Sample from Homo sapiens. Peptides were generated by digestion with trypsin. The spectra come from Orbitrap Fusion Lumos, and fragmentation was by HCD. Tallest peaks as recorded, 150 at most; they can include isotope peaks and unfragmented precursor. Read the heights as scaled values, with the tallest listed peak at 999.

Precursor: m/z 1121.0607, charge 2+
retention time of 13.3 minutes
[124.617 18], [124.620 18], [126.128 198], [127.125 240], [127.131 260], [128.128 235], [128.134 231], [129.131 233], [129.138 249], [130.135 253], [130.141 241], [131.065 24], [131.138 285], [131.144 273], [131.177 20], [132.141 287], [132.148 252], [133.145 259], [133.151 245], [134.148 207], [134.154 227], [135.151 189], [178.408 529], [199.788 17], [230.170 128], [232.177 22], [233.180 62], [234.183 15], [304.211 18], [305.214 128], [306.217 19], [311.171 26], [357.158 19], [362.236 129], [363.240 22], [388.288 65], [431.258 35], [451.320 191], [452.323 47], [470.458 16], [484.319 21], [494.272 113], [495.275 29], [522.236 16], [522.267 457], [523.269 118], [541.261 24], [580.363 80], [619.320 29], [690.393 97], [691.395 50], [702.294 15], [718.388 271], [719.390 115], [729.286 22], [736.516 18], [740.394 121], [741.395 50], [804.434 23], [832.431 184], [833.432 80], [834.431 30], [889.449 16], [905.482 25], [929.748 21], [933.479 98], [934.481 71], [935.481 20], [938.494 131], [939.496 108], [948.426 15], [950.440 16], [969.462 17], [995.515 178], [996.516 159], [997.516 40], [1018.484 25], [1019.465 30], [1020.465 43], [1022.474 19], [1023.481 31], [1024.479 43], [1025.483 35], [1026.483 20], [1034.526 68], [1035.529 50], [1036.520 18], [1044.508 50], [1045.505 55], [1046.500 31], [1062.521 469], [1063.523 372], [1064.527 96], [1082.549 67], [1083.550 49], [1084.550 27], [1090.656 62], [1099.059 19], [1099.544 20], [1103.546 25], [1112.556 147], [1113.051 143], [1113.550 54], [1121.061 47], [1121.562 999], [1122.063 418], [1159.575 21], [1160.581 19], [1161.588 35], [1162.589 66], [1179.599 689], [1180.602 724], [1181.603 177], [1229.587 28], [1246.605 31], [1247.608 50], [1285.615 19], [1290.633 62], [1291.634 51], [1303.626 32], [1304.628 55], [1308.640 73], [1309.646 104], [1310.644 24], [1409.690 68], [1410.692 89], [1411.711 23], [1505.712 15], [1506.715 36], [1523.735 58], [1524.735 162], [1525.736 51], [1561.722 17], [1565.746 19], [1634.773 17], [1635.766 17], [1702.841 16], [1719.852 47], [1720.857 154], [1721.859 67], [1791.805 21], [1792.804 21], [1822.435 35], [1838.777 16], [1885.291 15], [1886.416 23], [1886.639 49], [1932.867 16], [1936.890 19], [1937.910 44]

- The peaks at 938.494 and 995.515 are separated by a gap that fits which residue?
  gap=57.021; residue=glycine (G); residue mass=57.021

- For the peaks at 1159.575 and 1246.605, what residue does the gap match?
  The distance between the peaks is 87.030, which fits the residue mass of serine (S), 87.032.

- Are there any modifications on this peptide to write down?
  Yes, report a TMTpro tag on the N-terminus, carbamidomethylation on C2, carbamidomethylation on C13 and a TMTpro tag on K15.

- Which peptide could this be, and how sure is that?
  (tmtpro)-GC(cam)PVNTEPSGPTC(cam)EK(tmtpro) 99%

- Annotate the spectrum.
  126.128 reporter, 127.125 reporter, 127.131 reporter, 128.128 reporter, 128.134 reporter, 129.131 reporter, 129.138 reporter, 130.135 reporter, 130.141 reporter, 131.138 reporter, 131.144 reporter, 132.141 reporter, 132.148 reporter, 133.145 reporter, 133.151 reporter, 134.148 reporter, 134.154 reporter, 135.151 reporter, 305.214 intact tag, 306.217 intact tag isotope, 311.171 PVN internal, 357.158 C(cam)PV internal, 362.236 b1, 363.240 b1 isotope, 451.320 y1, 452.323 y1 isotope, 494.272 a2, 495.275 a2 isotope, 522.267 b2, 523.269 b2 isotope, 541.261 PVNTE internal, 580.363 y2, 619.320 b3, 690.393 a4, 691.395 a4 isotope, 718.388 b4, 719.390 b4 isotope, 740.394 y3, 741.395 y3 isotope, 804.434 a5, 832.431 b5, 833.432 b5 isotope, 834.431 b5 2nd isotope, 905.482 a6, 933.479 b6, 934.481 b6 isotope, 935.481 b6 2nd isotope, 938.494 y5, 939.496 y5 isotope, 995.515 y6, 996.516 y6 isotope, 997.516 y6 2nd isotope, 1034.526 a7, 1035.529 a7 isotope, 1044.508 b7-H2O, 1045.505 b7-H2O isotope, 1046.500 b7-H2O 2nd isotope, 1062.521 b7, 1063.523 b7 isotope, 1064.527 b7 2nd isotope, 1082.549 y7, 1083.550 y7 isotope, 1084.550 y7 2nd isotope, 1112.556 precursor-NH3^2, 1113.051 precursor-NH3^2 isotope, 1113.550 precursor-NH3^2 2nd isotope, 1121.061 precursor^2, 1159.575 b8, 1160.581 b8 isotope, 1161.588 y8-H2O, 1179.599 y8, 1180.602 y8 isotope, 1181.603 y8 2nd isotope, 1229.587 b9-NH3, 1246.605 b9, 1285.615 b10-H2O, 1290.633 y9-H2O, 1291.634 y9-H2O isotope, 1303.626 b10, 1308.640 y9, 1309.646 y9 isotope, 1310.644 y9 2nd isotope, 1409.690 y10, 1410.692 y10 isotope, 1505.712 y11-H2O, 1506.715 y11-NH3, 1523.735 y11, 1702.841 y13-NH3, 1719.852 y13

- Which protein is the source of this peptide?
  Holocytochrome c-type synthase (HCCS, P53701), residues 34 to 48.

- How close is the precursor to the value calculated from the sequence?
  Calc. m/z 1121.0604, error +0.3 ppm.